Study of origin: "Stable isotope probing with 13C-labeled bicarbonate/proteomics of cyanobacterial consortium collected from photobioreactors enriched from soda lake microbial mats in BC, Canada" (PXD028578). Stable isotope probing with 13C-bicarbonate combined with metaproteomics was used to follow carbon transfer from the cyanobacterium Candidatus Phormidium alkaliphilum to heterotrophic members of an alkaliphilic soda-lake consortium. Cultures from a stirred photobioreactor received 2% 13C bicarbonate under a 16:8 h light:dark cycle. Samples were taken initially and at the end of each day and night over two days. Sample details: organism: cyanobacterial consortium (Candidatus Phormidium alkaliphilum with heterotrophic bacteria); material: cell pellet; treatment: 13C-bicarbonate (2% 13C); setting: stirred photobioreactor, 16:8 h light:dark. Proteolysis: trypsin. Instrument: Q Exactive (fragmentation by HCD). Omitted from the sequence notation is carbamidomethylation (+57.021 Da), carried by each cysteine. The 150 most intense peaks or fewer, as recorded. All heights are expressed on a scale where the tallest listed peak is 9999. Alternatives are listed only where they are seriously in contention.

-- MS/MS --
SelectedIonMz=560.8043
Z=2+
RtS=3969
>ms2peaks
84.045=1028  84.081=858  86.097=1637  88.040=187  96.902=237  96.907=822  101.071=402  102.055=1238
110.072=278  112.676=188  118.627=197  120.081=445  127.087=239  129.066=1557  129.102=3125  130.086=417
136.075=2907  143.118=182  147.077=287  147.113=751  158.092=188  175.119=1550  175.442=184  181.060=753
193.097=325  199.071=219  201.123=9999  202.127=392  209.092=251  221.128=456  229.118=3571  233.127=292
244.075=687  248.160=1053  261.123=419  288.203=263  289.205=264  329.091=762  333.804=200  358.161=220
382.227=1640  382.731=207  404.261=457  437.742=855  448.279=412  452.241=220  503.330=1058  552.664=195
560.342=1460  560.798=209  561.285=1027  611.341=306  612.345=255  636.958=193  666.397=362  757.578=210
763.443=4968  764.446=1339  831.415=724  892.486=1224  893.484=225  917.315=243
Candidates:
1. DIEPYVTKR - confident, 99%
Calculated mass: 1119.5924 Da
Precursor error: +1.4 ppm
Intensity explained: 65%
Bond coverage: 6 of 8
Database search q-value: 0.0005
Order not fixed by the main ion series: D1-I2, T7-K8
Annotation:
84.045	imm. E-H2O
84.081	imm. K-NH3
86.097	imm. L/I
88.040	a1+
102.055	imm. E
136.075	imm. Y
158.092	y1-NH3+
175.119	y1+
201.123	a2+
202.127	a2+ 13C
229.118	b2+
233.127	int(PY-CO)
261.123	int(PY)
358.161	b3+
382.227	y6++
382.731	y6++ 13C
404.261	y3+
437.742	y7-H2O++
503.330	y4+
666.397	y5+
763.443	y6+
764.446	y6+ 13C
892.486	y7+
893.484	y7+ 13C